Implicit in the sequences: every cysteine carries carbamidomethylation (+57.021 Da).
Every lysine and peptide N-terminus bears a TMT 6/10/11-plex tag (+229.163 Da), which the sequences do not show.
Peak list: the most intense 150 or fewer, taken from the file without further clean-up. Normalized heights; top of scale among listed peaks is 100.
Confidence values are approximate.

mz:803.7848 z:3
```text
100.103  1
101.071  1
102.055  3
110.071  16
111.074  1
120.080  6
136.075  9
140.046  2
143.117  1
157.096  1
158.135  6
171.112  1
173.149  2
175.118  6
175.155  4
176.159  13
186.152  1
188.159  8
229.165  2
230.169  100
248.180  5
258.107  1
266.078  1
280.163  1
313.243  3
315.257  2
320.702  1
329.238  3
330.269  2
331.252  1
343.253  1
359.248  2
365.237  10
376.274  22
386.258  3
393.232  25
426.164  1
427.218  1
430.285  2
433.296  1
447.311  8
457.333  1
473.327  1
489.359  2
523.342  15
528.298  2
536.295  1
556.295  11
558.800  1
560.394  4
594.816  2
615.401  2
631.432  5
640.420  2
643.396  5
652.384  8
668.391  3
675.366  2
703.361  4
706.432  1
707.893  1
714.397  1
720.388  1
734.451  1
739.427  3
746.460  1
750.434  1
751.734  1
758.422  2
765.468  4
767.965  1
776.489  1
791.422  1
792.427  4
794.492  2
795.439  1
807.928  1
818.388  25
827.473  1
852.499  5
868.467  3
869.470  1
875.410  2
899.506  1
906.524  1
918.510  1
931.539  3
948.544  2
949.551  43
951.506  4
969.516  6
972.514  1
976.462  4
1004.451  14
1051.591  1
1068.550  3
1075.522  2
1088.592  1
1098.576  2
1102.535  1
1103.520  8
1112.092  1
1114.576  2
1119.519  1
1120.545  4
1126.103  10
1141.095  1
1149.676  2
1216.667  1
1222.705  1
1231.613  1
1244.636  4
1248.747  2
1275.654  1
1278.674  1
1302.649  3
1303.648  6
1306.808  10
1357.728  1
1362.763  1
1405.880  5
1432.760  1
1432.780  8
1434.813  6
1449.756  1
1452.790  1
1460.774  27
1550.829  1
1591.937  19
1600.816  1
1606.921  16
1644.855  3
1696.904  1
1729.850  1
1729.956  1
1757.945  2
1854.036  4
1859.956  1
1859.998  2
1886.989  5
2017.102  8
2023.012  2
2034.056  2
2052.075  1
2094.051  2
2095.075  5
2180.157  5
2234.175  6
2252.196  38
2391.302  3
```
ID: YYFDGEVKPSLEFK, almost certain
Chemical formula: C107[13C]12H176N19[15N]3O30 | Precursor mass error: +3.7 ppm | Matched intensity: 58% | Backbone bonds with an ion: 13 of 13 | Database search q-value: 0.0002 | From protein: Uncharacterized protein (NEMVEDRAFT_v1g243536, A7S8C5) | Protein positions: 74-87 | Protein's organism: Nematostella vectensis | Residues the ladder does not order: none
Peak assignments: 230.169 (whole tag); 949.551 (y6); 1460.774 (b8); 818.388 (b4); 393.232 (b1); 376.274 (y1); 1591.937 (y10); 523.342 (y2); 1004.451 (b6); 556.295 (b2); 365.237 (a1); 1306.808 (y7); 136.075 (immonium Y); 652.384 (y3); 1103.520 (b7); 1432.780 (a8); 2017.102 (y13); 120.080 (immonium F); 1405.880 (y8); 852.499 (y5); 1886.989 (b12); 643.396 (internal GEVK); 1854.036 (y12); 765.468 (y4); 703.361 (b3); 976.462 (a6); 1644.855 (b10); 931.539 (y6-H2O); 102.055 (immonium E); 875.410 (b5); 2034.056 (b13); 675.366 (a3); 528.298 (a2); 359.248 (y1-NH3); 1075.522 (a7); 1757.945 (b11); 427.218 (internal PSLE); 457.333 (internal VK); 767.965 (y9 2+); 1729.956 (a11); 918.510 (y12-H2O 2+); 426.164 (internal YFD)

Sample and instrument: The analysed material came from Nematostella vectensis. Conditions of this sample: material: decellularized mesoglea (extracellular matrix). The digestion used trypsin. Instrument | Q Exactive.